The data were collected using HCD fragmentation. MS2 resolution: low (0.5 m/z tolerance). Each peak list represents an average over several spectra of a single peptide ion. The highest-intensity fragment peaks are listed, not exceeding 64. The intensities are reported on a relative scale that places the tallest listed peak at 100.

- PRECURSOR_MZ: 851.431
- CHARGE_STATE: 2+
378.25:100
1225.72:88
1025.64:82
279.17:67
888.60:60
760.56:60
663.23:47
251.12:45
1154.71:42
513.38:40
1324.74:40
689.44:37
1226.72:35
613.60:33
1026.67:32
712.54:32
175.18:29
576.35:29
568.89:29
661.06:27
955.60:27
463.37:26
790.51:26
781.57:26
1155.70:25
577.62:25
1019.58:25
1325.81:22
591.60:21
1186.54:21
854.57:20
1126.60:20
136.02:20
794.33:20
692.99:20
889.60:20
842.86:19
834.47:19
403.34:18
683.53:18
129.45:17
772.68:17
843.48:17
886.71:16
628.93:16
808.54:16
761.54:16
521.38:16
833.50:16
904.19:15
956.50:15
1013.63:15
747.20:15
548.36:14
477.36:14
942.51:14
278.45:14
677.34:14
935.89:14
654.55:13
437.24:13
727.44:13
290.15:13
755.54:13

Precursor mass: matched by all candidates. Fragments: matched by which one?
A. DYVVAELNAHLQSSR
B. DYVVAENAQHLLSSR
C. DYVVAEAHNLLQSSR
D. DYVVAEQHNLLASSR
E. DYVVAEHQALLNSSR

DYVVAEHQALLNSSR, listed as E. Matching b and y ions: 19 for A, 16 for B, 16 for C, 18 for D and 24 for E.

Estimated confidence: 0.99
Peak identities: b3 378.25; y11 1225.72; y9 1025.64; b2 279.17; y8 888.60; y7 760.56; y12^2 663.23; a2 251.12; y10 1154.71; y9^2 513.38; y12 1324.74; y6 689.44; y11 M+1 1226.72; y11^2 613.60; y9 M+1 1026.67; y13^2 712.54; y1 175.18; y5 576.35; y4 463.37; y10 M+1 1155.70; y12 M+1 1325.81; b10 1126.60; imm. Y 136.02; y8 M+1 889.60; y7 M+1 761.54; b9 1013.63; b5 548.36; b4 477.36; b8 942.51; b6 677.34